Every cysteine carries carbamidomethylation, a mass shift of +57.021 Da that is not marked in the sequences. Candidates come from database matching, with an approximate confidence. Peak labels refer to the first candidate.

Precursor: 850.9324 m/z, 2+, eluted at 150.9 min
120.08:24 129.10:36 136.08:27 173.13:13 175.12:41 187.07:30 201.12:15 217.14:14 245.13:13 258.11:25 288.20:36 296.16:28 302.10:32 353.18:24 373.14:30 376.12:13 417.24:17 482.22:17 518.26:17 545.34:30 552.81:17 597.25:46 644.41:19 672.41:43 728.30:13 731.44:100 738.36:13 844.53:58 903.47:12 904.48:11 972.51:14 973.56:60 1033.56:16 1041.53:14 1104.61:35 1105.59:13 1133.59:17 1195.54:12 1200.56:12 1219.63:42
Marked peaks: {"y1+": 175.12, "y2+": 288.20, "y3+": 417.24, "y4+": 545.34, "y5+": 644.41, "y6+": 731.44, "y7+": 844.53, "y8+": 973.56, "y9+": 1104.61, "y9++": 552.81, "y10+": 1219.63, "b3+": 296.16, "b4+": 353.18, "b5+": 482.22, "b6+": 597.25, "b7+": 728.30, "internal IS-CO": 173.13, "internal GE": 187.07, "internal IS": 201.12, "internal AGE": 258.11, "internal GED": 302.10, "internal AGED": 373.14, "internal EDM": 376.12}
Proposed peptide: [-17.0265]-QLAGEDMEISVKELR (99%)
Modifications: cyclisation to pyroglutamate on the N-terminus; Chemical formula: C72H121N19O26S; Calculated mass: 1699.8451 Da; Mass error: +3.0 ppm; Intensity explained: 70%; Source protein: Calpain-1 catalytic subunit (CAPN1, P07384); Residues: 553-567; Species: Homo sapiens; Order not shown by the fragments: Q1-A3

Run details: This sample is of Homo sapiens origin. Sample conditions: material: colon mucosa biopsy; clinical group: rheumatoid arthritis, gastrointestinal healthy; method: label-free LC-MS/MS, Q Exactive Plus, positive DDA. Protein digestion was performed with trypsin. Fragmentation = HCD.